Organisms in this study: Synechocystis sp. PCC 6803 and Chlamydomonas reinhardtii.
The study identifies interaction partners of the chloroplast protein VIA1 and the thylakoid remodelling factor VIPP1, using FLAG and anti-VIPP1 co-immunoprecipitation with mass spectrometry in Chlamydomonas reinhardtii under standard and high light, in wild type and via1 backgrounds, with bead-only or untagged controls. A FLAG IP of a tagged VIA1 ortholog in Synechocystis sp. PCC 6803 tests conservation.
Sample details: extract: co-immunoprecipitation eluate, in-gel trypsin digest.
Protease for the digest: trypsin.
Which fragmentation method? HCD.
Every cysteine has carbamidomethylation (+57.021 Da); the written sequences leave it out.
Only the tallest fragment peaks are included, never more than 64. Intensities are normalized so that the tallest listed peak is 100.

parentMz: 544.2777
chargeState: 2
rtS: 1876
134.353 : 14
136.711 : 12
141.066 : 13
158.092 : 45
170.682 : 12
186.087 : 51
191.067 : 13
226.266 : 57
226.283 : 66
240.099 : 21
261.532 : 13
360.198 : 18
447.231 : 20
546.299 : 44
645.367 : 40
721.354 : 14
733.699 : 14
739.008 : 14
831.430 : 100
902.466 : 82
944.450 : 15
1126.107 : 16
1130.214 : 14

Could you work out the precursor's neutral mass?
The value is 1086.541 Da, the product of (m/z − 1.00728) and 2.

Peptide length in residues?
Length: 12 residues.

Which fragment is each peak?
360.20: y4
447.23: y5 +S
546.30: y6 +V
645.37: y7 +V
831.43: y9 +GE
902.47: y10 +A
186.09: b2 +NA
240.10: b3-NH3
158.09: a2

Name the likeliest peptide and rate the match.
NAAGEVVSAGGR
Assignment confidence: 99%

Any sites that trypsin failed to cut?
The peptide contains none.

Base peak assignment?
m/z 831.430 represents y9, namely the last 9 residues (GEVVSAGGR), charge 1+.

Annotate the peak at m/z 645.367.
At m/z 645.367 the ion is y7, which denotes the last 7 residues (VVSAGGR), charge 1+.